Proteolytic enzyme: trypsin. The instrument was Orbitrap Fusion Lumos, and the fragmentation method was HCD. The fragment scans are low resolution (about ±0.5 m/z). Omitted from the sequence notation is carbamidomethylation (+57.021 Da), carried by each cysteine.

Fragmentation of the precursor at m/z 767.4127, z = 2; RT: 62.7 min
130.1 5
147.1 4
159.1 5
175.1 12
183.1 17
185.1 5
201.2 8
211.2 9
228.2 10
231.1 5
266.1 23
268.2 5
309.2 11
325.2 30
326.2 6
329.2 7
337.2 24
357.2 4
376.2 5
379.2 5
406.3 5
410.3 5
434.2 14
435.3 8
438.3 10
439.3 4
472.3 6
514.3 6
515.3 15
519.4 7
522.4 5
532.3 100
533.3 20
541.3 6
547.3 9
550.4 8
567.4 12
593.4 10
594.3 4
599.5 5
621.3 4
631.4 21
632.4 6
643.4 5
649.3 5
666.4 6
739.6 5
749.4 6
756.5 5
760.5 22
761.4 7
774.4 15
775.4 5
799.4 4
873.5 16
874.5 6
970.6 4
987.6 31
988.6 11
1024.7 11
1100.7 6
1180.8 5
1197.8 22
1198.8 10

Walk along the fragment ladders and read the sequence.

Precursor m/z 767.4127, charge 2+, neutral mass 1532.811 Da.

y ladder as read from the C-terminus, with water plus a proton (19.018) as the base:
y1 175.1: +156.1 = R
y3 435.3: +260.2 = perhaps E + M, or F + L/I, or L/I + M(+15.99), or P + Y (order unknown)
y4 532.3: +97.0 = P
y5 631.4: +99.1 = V
y6 760.5: +129.1 = E
y7 873.5: +113.0 = L/I
y8 987.6: +114.1 = N
y9 1100.7: +113.1 = L/I
y10 1197.8: +97.1 = P
From the last y ion up to MH+: 336.0 = residues not identified by this step

b ions in order from the N-terminus, measured from a proton (1.007):
b? 266.1: +265.1 = perhaps H + K/Q (order unknown)
b? 337.2: +71.1 = A
b? 434.2: +97.0 = P
b? 547.3: +113.1 = L/I
b? 774.4: +227.1 = perhaps A + R, or K/Q + V, or L/I + N (order unknown)

Together the steps give (265.1 Da)APLNLEVP(260.2 Da)R, with each open stretch written as its mass. Any L could be I.

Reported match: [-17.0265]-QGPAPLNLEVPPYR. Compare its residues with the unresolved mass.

Gap 265.1 -> [-17.0265]-QGP (265.106)
Gap 260.2 -> PY (260.116)
Whole peptide: calculated 1532.799 Da, measured 1532.811.

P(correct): 0.99
Assignments: y4 at 532.3, y8 at 987.6, b4 at 337.2, b3 at 266.1, y10 at 1197.8, y6 at 760.5, y5 at 631.4, y4 isotope at 533.3, y7 at 873.5, y4-NH3 at 515.3, b8 at 774.4, b5 at 434.2, y1 at 175.1, a4 at 309.2, y8 isotope at 988.6, y10 isotope at 1198.8, b6 at 547.3, y3 at 435.3, y6 isotope at 761.4, a6 at 519.4, y9 at 1100.7, y5 isotope at 632.4, y4-H2O at 514.3, y7 isotope at 874.5, b7-H2O at 643.4, b8-H2O at 756.5, b8 isotope at 775.4, y10^2+ at 599.5, a5 at 406.3, y10-NH3 at 1180.8, y8-NH3 at 970.6